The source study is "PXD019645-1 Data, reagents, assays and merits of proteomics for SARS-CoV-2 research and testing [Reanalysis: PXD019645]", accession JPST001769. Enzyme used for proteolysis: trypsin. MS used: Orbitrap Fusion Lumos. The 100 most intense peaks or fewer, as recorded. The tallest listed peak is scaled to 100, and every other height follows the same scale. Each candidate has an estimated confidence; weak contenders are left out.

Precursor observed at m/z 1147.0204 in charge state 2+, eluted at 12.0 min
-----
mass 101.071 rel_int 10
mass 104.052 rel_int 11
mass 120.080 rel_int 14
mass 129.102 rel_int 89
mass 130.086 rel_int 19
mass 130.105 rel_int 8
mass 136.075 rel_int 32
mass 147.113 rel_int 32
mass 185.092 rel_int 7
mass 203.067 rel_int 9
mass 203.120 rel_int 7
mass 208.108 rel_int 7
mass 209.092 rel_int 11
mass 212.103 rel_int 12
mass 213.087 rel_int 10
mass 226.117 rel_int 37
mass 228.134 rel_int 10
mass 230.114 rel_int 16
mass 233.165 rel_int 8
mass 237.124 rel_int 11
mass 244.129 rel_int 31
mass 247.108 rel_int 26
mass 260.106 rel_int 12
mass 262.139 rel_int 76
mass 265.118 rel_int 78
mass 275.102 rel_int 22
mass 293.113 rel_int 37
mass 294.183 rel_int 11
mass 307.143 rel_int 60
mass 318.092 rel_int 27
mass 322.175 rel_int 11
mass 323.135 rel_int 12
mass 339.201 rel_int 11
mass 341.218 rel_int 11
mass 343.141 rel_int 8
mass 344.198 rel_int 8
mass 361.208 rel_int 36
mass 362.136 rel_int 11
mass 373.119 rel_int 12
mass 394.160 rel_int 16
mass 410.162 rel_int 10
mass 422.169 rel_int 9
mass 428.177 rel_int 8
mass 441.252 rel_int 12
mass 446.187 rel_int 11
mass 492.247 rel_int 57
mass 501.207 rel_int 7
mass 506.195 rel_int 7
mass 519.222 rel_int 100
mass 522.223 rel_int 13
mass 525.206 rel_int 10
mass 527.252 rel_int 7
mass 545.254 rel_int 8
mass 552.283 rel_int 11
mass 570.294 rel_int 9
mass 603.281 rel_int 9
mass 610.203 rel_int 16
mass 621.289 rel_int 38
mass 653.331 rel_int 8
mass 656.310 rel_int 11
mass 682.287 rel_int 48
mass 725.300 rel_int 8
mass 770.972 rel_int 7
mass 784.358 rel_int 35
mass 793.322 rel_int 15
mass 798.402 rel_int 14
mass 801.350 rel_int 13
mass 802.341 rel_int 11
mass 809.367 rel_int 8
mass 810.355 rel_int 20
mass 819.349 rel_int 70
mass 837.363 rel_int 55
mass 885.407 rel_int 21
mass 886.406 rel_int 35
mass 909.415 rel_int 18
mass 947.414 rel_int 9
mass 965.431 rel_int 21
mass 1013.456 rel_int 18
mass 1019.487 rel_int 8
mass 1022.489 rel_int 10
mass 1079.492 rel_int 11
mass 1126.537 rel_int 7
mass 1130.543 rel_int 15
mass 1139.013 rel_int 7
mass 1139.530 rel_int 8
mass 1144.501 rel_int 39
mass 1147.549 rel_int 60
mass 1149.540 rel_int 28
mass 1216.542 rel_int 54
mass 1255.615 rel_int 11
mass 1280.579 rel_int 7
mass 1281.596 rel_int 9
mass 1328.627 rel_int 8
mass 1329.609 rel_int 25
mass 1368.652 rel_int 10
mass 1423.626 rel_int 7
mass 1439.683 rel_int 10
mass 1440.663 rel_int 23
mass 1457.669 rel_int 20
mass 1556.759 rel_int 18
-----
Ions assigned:
* 147.113 = y1+ +K
* 262.139 = y2+ +D
* 361.208 = y3+ +V
* 492.247 = y4+ +M
* 621.289 = y5+ +E
* 784.358 = y6+ +Y
* 885.407 = y7+ +T
* 1013.456 = y8+ +Q
* 1144.501 = y9+ +M
* 1328.627 = y11+ +LA
* 293.113 = b2+ +EY
* 610.203 = b5+ +SDD
* 837.363 = b7+ +KV
* 965.431 = b8+ +Q
* 1149.540 = b10+ +LA
* 1280.579 = b11+ +M
* 129.102 = y1-H2O+
* 130.086 = y1-NH3+
* 244.129 = y2-H2O+
* 603.281 = y5-H2O+
* 275.102 = b2-H2O+
* 362.136 = b3-H2O+
* 819.349 = b7-H2O+
* 947.414 = b8-H2O+
* 265.118 = a2+
* 809.367 = a7+
* 203.067 = int. SD
* 212.103 = int. QT-H2O
* 228.134 = int. VQ
* 230.114 = int. QT
* 260.106 = int. MQ
* 318.092 = int. SDD
* 341.218 = int. VQL
* 394.160 = int. TYE
* 446.187 = int. SDDK
* 101.071 = imm Q
* 104.052 = imm M
* 136.075 = imm Y
* 130.105 = y1-H2O+ M+1
Best match: EYSDDKVQLAMQTYEMVDK - 0.99
Molecular formula: C98H153N23O36S2; Matched intensity: 51%; Bond coverage: 13 of 18; Precursor neutral mass: 2292.026 Da; Residues the ladder does not order: E1-Y2, S3-D5, K6-V7, L9-A10